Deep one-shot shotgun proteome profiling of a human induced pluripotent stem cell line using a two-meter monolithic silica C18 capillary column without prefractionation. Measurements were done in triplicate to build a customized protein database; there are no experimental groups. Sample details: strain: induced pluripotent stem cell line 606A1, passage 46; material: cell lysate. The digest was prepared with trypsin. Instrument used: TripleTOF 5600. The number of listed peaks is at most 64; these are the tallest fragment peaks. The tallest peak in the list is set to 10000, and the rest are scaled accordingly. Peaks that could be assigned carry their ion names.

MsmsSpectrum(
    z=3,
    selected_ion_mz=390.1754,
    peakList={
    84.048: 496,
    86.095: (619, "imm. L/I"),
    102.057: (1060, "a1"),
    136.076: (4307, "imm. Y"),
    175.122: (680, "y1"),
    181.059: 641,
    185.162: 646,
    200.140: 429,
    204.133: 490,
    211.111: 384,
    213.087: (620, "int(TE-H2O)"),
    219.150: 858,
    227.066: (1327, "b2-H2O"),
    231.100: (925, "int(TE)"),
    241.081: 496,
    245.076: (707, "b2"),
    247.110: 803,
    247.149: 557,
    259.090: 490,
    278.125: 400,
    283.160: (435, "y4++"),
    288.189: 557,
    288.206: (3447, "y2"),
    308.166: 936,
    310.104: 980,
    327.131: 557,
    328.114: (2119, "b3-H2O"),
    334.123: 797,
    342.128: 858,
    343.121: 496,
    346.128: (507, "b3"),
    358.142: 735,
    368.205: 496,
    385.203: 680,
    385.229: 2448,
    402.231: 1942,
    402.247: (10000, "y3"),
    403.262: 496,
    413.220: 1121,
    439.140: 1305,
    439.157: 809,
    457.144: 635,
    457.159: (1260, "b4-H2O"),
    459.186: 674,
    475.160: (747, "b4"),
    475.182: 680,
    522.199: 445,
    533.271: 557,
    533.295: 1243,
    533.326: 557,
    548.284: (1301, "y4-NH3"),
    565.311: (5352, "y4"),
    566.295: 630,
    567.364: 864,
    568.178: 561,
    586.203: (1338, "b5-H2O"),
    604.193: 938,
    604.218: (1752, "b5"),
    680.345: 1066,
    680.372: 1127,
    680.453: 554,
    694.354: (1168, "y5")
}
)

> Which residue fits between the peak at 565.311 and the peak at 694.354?
Gap 129.043: glutamate (E), residue mass 129.043.

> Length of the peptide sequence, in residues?
9 residues in total.

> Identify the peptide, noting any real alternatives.
* EDTEEYNLR (prob. 0.99)

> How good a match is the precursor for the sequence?
That is an error of 0.0 ppm, since the calculated m/z is 390.1754.